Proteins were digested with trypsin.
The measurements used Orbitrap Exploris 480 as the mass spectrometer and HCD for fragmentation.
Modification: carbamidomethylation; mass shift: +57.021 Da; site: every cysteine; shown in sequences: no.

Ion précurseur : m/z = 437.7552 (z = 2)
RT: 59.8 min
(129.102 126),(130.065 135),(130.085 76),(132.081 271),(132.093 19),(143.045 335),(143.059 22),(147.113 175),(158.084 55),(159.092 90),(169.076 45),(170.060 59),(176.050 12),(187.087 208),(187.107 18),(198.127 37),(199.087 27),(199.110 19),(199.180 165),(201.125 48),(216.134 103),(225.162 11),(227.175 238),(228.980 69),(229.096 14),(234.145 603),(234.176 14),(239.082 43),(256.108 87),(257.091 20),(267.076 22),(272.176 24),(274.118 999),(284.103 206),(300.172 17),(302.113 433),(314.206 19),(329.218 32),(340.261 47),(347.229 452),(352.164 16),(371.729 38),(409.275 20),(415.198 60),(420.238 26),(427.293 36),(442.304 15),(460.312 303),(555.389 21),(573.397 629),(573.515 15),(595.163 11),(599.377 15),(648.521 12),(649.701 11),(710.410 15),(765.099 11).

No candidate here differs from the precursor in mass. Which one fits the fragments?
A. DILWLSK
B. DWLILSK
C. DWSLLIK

Answer: B, DWLILSK. Looking at matched b and y ions, we get 3 for A, 7 for B and 3 for C.

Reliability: confident, 98%
Annotated peaks:
129.10	y1-H2O+
130.09	y1-NH3+
147.11	y1+
159.09	imm. W
199.18	int LI-CO
201.13	int LS
216.13	y2-H2O+
227.18	int LI
234.15	y2+
272.18	int WL-CO
274.12	a2+
284.10	b2-H2O+
300.17	int WL
302.11	b2+
314.21	int ILS
329.22	y3-H2O+
340.26	int LIL
347.23	y3+
371.73	y6-NH3++
415.20	b3+
427.29	int LILS
442.30	y4-H2O+
460.31	y4+
555.39	y5-H2O+
573.40	y5+